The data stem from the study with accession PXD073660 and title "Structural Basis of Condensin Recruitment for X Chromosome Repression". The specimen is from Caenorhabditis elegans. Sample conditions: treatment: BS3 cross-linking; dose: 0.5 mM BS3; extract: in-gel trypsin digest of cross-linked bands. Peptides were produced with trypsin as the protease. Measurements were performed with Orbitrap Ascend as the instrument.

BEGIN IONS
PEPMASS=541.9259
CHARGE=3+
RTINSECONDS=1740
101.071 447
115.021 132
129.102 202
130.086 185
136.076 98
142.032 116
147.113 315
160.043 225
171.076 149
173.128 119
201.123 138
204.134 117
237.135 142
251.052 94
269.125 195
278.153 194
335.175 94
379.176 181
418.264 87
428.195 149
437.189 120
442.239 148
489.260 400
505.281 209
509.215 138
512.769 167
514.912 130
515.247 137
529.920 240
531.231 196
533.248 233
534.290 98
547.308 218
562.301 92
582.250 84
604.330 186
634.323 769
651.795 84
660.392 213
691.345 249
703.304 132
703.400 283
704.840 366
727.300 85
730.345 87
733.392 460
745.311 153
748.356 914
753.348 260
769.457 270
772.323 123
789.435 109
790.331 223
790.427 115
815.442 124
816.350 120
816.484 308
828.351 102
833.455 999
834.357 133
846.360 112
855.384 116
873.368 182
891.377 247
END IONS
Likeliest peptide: [Carbamidomethyl]-ASERDSSTVENLMK
Confidence: 0.80
Competing matches: none
Observed mass: 1622.756 Da
Peak annotations: a1 (101.071), y1-18 (129.102), y1-17 (130.086), y1 (147.113), y2 (278.153), b8-18^2+ (437.189), y4 (505.281), y5 (634.323), b6 (703.304), y12^2+ (704.840), y6 (733.392), y13^2+ (748.356), b7-18 (772.323), b7 (790.331), b8-18 (873.368), b8 (891.377)